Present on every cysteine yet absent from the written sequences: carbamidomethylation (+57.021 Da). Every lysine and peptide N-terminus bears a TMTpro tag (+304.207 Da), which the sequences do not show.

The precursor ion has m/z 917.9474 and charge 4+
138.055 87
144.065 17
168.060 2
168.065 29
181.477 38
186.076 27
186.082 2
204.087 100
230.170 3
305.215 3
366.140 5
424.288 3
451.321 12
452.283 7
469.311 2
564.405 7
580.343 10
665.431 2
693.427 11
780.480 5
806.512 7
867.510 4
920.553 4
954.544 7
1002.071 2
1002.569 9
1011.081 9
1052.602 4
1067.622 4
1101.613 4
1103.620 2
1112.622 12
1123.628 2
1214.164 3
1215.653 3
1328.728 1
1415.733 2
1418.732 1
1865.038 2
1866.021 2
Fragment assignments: y1 +K = 451.321 | y2 +L = 564.405 | y4 +SE = 780.480 | y5 +S = 867.510 | y6 +S = 954.544 | y7 +F = 1101.613 | y8 +N = 1215.653 | b1 +F = 452.283 | b2 +Q = 580.343 | b3 +L = 693.427 | b4 +L = 806.512 | b5 +N = 920.553 | b6 +F = 1067.622 | b9 +SSS = 1328.728 | a1 = 424.288 | a3 = 665.431 | ox HexNAc fragment = 138.055 | ox HexNAc fragment = 144.065 | ox HexNAc-2H2O = 168.065 | ox HexNAc-H2O = 186.076 | ox HexNAc = 204.087 | ox HexHexNAc = 366.140 | Y0 2+ = 1011.081 | Y1 2+ = 1112.622 | Y2 2+ = 1214.164 | tag ion = 305.215
Candidate peptides:
  FQLLNFSSSELK carrying about 1648 Da of N-glycan of unsettled composition - fairly high, 90%
Precursor neutral mass: 3667.760 Da

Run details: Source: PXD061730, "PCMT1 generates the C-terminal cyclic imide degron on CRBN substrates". Species listed for the study: Homo sapiens and Mus musculus. Conditions of this sample: run type: fraction series; material: hippocampus; tmt channels: wild type and Crbn knockout mice (4 each); fraction: 4. Proteins were proteolysed with trypsin. MS2 spectra: HCD, acquired on Orbitrap Eclipse.